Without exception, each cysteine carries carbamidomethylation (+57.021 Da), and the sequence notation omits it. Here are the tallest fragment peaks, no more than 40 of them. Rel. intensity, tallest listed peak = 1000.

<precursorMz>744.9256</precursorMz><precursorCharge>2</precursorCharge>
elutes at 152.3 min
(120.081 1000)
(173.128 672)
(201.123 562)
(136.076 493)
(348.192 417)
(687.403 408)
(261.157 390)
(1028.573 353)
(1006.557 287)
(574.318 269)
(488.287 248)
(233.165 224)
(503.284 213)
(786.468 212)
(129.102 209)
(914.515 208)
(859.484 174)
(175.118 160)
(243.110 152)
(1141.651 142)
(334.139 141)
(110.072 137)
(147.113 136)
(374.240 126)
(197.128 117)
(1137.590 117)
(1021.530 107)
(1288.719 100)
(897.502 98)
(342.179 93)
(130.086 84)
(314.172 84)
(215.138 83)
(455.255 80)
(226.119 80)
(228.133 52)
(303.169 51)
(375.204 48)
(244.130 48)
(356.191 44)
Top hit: SIFLNQVLAEINK
Conf.: almost certain, 99%
Theoretical neutral mass: 1487.8348 Da; Error: +1.3 ppm; Intensity explained: 70%; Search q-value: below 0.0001; Source protein: Exocyst complex component 4 (Exoc4, O35382); Location: 535-547; Protein's organism: Mus musculus; Observed mass: 1487.837 Da
Marked peaks: 147.113 [y1] | 261.157 [y2] | 374.240 [y3] | 503.284 [y4] | 574.318 [y5] | 687.403 [y6] | 786.468 [y7] | 1028.573 [y9] | 1141.651 [y10] | 1288.719 [y11] | 201.123 [b2] | 348.192 [b3] | 129.102 [y1-H2O] | 130.086 [y1-NH3] | 244.130 [y2-NH3] | 173.128 [a2] | 228.133 [int(LN)] | 243.110 [int(NQ)] | 314.172 [int(LAE)] | 342.179 [int(NQV)] | 356.191 [int(LNQ)] | 375.204 [int(FLN)] | 488.287 [int(IFLN)] | 120.081 [imm F]

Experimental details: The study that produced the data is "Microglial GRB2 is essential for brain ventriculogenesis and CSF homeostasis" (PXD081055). Sample source (organism): Mus musculus. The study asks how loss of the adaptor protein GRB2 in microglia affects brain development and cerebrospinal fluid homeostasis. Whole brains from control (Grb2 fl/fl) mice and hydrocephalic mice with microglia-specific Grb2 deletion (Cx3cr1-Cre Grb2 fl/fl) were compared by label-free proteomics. Conditions of this sample: material: whole brain; genotype: microglia-specific Grb2 knockout (Cx3cr1-Cre Grb2 fl/fl); health: hydrocephalus. Digest: trypsin. Which instrument and fragmentation? Q Exactive Plus and HCD.